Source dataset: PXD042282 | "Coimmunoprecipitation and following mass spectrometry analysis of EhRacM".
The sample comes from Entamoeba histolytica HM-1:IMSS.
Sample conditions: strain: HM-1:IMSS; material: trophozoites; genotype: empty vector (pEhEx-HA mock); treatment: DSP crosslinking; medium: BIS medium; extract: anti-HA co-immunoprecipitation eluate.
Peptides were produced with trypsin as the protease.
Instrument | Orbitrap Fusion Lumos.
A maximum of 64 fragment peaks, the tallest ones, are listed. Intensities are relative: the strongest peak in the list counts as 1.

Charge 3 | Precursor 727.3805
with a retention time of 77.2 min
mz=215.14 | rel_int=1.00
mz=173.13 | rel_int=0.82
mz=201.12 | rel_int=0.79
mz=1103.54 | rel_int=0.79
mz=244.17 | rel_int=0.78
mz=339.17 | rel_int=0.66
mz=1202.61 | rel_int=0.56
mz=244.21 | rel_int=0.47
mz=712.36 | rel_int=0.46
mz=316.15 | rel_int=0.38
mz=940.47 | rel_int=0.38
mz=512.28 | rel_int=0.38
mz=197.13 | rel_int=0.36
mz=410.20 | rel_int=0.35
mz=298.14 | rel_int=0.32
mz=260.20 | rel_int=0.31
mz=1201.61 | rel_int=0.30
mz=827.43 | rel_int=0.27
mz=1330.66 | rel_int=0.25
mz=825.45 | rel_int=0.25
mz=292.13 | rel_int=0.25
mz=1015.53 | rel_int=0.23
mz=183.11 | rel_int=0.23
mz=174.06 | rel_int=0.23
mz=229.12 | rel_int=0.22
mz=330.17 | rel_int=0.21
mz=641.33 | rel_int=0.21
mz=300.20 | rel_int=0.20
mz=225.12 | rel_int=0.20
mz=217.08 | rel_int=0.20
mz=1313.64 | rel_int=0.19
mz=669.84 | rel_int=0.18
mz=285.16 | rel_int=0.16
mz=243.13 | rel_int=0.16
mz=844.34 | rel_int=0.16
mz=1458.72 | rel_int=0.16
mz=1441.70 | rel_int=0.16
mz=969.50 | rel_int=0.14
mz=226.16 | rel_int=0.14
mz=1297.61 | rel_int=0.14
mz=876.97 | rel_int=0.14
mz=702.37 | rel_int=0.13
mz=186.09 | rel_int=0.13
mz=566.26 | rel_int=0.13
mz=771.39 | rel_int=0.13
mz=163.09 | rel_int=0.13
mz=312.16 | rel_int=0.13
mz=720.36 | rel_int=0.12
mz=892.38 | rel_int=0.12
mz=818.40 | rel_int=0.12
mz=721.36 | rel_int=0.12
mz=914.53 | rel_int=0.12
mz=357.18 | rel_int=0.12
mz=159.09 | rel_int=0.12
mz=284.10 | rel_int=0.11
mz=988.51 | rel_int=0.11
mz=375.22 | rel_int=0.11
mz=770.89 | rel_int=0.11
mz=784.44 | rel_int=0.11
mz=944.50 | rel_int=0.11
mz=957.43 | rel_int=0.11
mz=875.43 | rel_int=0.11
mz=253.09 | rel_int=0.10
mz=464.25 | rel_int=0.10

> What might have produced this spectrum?
EINAVITTHWAEISEELPK
Match confidence: 99%

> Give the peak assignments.
244.17: y2; 702.37: y6; 944.50: y8; 1015.53: y9; 1201.61: y10; 669.84: y11^2; 720.36: y12^2; 770.89: y13^2; 827.43: y14^2; 876.97: y15^2; 969.50: y17^2; 243.13: b2; 357.18: b3; 226.16: y2-18; 225.12: b2-18; 339.17: b3-18; 410.20: b4-18; 215.14: a2; 285.16: internal-NAV; 312.16: internal-EIS-18; 330.17: internal-EIS; 159.09: immonium W; 771.39: y13^2+i

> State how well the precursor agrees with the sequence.
Compared with the calculated m/z (727.3793), the error amounts to +1.6 ppm.

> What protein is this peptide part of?
Uncharacterized protein (EHI_049680, C4LUG9), residues 29 to 47.